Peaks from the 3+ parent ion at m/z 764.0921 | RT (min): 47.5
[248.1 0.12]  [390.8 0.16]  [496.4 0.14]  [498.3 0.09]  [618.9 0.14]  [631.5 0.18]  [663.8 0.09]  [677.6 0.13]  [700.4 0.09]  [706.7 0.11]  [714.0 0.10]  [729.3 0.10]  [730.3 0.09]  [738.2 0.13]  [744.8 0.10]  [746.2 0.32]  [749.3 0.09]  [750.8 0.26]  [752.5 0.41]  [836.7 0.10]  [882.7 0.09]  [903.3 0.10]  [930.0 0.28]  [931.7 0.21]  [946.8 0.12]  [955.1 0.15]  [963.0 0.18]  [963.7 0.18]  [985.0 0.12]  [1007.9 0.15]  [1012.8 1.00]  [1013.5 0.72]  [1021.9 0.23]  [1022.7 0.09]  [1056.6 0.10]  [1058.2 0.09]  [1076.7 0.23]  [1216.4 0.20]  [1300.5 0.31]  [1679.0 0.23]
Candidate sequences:
1) HQVSPEAIQIIQDLVKQDTK | very strong
Chemical formula: C100H168N28O33
Calculated mass: 2289.2329 Da
Error: +9.4 ppm
Share of listed intensity explained: 33%
Cleavages seen: 8 of 19
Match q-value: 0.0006
Source protein: Cof subfamily protein (Haloacid dehalogenase superfamily)/HAD superfamily hydrolase (TIGR01484 family) (C8U37_11262, A0A2T5IIY2)
Organism: Trichococcus patagoniensis
Observed mass: 2289.254 Da
Residues whose order the peaks leave open: S4-A7, I8-Q9, Q12-V15, K16-D18, T19-K20
Matched peaks: y5 (618.9), b12-18^2 (663.8), b7 (749.3), b15^2 (836.7), y17^2 (963.7), y18^2 (1012.8), b18^2 (1021.9), y19^2 (1076.7), b11 (1216.4), y11 (1300.5)

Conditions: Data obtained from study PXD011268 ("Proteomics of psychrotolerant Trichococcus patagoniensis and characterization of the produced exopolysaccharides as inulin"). Material from Trichococcus patagoniensis was analysed. Sample conditions: strain: DSM 18806T; material: cells; treatment: growth at 0 °C; extract: French press lysate, in-gel tryptic digest; fraction: gel slice d. Protease used: trypsin. The instrument was LTQ Orbitrap, and the fragmentation method was CID. Fragments were measured at unit resolution, so match them within 0.5 m/z.